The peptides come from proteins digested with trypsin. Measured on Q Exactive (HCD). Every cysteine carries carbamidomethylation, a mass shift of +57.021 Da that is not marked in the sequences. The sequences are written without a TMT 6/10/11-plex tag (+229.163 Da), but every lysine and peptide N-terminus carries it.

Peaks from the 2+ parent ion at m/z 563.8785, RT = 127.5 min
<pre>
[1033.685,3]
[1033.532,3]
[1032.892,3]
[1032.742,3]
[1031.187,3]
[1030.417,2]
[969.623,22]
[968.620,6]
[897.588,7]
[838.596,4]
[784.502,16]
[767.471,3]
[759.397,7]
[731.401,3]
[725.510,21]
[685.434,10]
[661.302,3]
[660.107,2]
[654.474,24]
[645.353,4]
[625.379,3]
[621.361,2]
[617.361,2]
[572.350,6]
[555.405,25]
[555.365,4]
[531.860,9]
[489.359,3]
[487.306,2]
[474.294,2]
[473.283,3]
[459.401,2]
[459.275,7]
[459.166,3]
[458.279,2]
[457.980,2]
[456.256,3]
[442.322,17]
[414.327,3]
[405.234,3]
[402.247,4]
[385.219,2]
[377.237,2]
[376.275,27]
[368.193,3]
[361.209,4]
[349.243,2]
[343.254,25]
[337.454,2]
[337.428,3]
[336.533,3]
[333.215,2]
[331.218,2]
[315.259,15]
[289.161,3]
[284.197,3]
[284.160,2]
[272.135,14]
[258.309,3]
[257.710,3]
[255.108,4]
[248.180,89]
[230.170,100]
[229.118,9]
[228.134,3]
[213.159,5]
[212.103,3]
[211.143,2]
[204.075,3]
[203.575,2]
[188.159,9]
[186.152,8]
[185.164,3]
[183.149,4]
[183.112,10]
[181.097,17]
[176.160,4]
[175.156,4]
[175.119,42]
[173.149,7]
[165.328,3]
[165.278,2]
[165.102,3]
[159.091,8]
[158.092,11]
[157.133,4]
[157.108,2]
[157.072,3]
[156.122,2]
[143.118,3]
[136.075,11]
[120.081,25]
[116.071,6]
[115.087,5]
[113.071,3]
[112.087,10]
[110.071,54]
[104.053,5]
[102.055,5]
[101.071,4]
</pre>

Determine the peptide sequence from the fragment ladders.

Precursor at m/z 563.8785 and 2+, hence neutral mass 1125.742 Da.

y series read C-terminus first; origin at water plus a proton (19.018):
y1 175.119: +156.101 = R
y2 289.161: +114.042 = N
y3 402.247: +113.086 = L/I
y4 473.283: +71.036 = A
y5 572.350: +99.067 = V
y6 685.434: +113.084 = L/I
y7 784.502: +99.068 = V
From the final y ion to the whole peptide (MH+): 342.25 = L/I with the terminal +229.16

The b-ion series, read from the N-terminus, with a start of 1.007 (one proton):
b1 343.254: +342.247 = L/I with the terminal +229.16
b2 442.322: +99.068 = V
b3 555.405: +113.083 = L/I
b4 654.474: +99.069 = V
b5 725.510: +71.036 = A
b6 838.596: +113.086 = L/I
Interval from the last b ion to the full peptide (MH+ less H2O): 270.14 = perhaps N + R (order unknown)

For the matched peptide, LVLVALNR, the calculated mass is 1125.744 Da. The ladders do not distinguish L from I.

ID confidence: very high
Peak identities: 175.119 (y1) | 289.161 (y2) | 402.247 (y3) | 473.283 (y4) | 572.350 (y5) | 685.434 (y6) | 784.502 (y7) | 343.254 (b1) | 442.322 (b2) | 555.405 (b3) | 654.474 (b4) | 725.510 (b5) | 838.596 (b6) | 157.108 (y1-H2O) | 158.092 (y1-NH3) | 272.135 (y2-NH3) | 385.219 (y3-NH3) | 456.256 (y4-NH3) | 767.471 (y7-NH3) | 315.259 (a1) | 414.327 (a2) | 555.365 (precursor-NH3^2) | 284.197 (int LVA) | 112.087 (R-NH3 immonium) | 230.170 (cleaved tag)